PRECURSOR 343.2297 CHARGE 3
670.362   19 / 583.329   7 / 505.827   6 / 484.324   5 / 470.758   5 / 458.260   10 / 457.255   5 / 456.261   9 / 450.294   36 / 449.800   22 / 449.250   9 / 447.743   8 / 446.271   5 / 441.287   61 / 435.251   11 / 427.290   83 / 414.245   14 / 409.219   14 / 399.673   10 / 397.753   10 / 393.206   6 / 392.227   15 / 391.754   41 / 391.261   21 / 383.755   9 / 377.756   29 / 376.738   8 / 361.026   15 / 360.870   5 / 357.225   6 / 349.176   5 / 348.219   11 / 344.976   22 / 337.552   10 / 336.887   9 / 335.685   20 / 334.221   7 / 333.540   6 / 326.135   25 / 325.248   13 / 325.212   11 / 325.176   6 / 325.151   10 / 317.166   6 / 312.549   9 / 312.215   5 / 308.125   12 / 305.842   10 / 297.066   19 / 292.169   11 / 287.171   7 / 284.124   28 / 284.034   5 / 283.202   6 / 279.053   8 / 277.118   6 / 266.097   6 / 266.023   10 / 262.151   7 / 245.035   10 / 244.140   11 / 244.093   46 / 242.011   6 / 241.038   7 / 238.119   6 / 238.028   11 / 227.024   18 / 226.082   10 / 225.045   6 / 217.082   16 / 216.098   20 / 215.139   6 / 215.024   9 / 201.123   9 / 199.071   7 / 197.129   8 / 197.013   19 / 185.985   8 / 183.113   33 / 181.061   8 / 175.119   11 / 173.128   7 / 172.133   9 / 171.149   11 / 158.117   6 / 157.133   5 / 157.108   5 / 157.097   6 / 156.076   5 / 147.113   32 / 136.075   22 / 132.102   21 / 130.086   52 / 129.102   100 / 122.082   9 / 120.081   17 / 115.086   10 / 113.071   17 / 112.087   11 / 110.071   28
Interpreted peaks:
147.11,y1+
173.13,y3++
244.14,b2+
357.23,b3+
414.25,b4+
391.75,b7++
441.29,b8++
129.10,y1-H2O+
130.09,y1-NH3+
484.32,y4-NH3+
337.55,p-NH3+++
112.09,immonium R-NH3
Best match: RSLGIRVVK (confident)
Modified residues: none
Calculated monoisotopic mass: 1026.6662 Da
Bonds covered: 6 of 8
Protein match: Large ribosomal subunit protein uL11m (MRPL11, Q9Y3B7)
Location: 149-157
Protein's organism: Homo sapiens

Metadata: Sample organism: Homo sapiens. Sample conditions: strain: LP-1; material: cell line MHC class I immunopeptides; extract: 50% acetonitrile C18 elution. The experiment did not involve protease digestion of the sample. Spectra from Q Exactive, fragmentation method HCD.